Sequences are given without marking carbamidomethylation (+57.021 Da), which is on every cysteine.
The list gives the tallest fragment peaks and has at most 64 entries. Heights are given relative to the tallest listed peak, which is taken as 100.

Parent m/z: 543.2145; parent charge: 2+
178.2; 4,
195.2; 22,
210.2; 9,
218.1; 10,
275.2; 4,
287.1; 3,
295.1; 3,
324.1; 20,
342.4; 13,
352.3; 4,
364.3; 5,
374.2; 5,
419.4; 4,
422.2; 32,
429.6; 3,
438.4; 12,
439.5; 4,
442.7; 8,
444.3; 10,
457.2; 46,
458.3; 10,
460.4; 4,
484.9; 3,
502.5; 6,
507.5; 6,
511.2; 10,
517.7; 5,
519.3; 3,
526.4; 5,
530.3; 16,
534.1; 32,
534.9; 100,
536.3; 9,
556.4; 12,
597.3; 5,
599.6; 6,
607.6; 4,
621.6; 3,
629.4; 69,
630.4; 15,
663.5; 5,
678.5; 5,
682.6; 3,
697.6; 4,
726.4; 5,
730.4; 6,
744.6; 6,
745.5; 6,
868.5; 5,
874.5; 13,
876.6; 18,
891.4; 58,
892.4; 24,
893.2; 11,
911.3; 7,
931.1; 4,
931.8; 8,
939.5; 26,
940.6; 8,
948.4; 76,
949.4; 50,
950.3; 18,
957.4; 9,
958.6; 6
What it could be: {"HGPVS[Phospho]T[Phospho]EAK": 0.98}
Molecular formula: C39H66N12O20P2
Precursor mass error: +14.1 ppm
Intensity explained: 38%
Bond coverage: 4 of 8
Neutral mass: 1084.414 Da
Fragment assignments:
mz,ion
195.2,b2
218.1,y2
460.4,b5-H3PO4
511.2,y4-NH3
530.3,a5
534.1,precursor-H2O(2+)
597.3,y5-H3PO4
891.4,y7
892.4,y7 13C
911.3,a8
939.5,b8
940.6,b8 13C
948.4,y8
949.4,y8 13C

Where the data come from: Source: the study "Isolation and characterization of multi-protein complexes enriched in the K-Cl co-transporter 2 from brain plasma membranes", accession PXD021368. The sample analysed here came from Mus musculus. Instrument for these spectra: LTQ Orbitrap Velos. MS2 resolution: low (0.5 m/z tolerance).